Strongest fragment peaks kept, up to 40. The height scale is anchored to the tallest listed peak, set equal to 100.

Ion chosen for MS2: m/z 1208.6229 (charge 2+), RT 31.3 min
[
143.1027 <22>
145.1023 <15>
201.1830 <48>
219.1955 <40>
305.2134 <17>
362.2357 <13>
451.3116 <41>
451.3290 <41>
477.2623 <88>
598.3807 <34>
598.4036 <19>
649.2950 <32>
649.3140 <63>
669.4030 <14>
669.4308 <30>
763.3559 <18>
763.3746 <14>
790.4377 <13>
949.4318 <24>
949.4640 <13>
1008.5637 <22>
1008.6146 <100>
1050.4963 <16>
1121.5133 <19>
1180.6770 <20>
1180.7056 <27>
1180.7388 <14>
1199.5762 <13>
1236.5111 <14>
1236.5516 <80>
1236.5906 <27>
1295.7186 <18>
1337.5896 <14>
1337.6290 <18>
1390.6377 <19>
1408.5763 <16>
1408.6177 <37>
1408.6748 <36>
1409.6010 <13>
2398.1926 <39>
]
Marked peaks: 305.2134 whole tag | 362.2357 b1 | 451.3116 y1 | 477.2623 b2 | 598.3807 y2 | 649.3140 b4 | 669.4308 y3 | 763.3559 b5 | 949.4318 b6 | 1008.6146 y6 | 1050.4963 b7 | 1121.5133 b8 | 1180.6770 y8 | 1236.5516 b9 | 1295.7186 y9 | 1337.5896 b10 | 1390.6377 b11-H2O | 1408.6177 b11
Leading candidate: (+304.21)-GDGDNWTADTAPIEAFK(+304.21) (confidence 0.99)
Modifications: an iTRAQ 8-plex tag on the N-terminus and an iTRAQ 8-plex tag on K17
Calculated monoisotopic mass: 2415.2168 Da
Precursor error: +6.0 ppm
Matched intensity: 56%
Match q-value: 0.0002
Measured neutral mass: 2415.231 Da
Residues whose order the peaks leave open: G3-D4, P12-E14

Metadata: This one is from Arachis hypogaea. The sample: run type: fraction series; material: shell; extract: high-pH reversed-phase peptide fraction; itraq channels: mixed treatment conditions. Peptides were generated by digestion with trypsin. The instrument was TripleTOF 5600.